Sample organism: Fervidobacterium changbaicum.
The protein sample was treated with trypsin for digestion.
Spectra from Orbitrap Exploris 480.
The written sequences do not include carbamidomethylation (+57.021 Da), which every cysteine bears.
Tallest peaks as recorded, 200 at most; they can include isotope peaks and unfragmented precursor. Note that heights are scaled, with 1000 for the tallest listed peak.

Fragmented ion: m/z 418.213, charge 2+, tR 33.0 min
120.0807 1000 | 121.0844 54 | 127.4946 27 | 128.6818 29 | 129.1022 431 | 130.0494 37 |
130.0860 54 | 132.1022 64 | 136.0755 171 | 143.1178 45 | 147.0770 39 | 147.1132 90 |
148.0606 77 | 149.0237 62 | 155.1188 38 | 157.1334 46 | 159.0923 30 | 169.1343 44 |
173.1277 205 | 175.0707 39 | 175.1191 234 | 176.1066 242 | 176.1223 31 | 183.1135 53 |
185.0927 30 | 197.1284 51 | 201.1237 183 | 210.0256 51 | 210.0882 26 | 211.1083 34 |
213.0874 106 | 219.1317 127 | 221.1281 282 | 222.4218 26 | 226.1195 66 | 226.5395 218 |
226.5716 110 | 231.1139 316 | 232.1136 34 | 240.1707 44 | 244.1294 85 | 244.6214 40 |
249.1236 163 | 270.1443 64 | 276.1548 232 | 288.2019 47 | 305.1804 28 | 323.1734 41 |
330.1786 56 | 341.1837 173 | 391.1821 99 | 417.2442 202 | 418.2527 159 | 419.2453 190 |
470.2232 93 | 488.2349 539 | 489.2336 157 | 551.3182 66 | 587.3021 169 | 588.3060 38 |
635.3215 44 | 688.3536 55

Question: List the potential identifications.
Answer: FTVPDKE
Chance of being right: 0.99
Other candidates: none

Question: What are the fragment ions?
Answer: 120.0807: immonium F; 121.0844: immonium F iso1; 130.0494: y1-H2O+; 148.0606: y1+; 169.1343: VP-CO internal; 173.1277: TV-CO internal; 183.1135: TV-H2O internal; 185.0927: PD-CO internal; 197.1284: VP internal; 201.1237: TV internal; 213.0874: PD internal; 221.1281: a2+; 231.1139: b2-H2O+; 244.1294: DK internal; 244.6214: y4++; 249.1236: b2+; 276.1548: y2+; 330.1786: b3-H2O+; 341.1837: PDK internal; 391.1821: y3+; 470.2232: y4-H2O+; 488.2349: y4+; 489.2336: y4+ iso1; 587.3021: y5+; 588.3060: y5+ iso1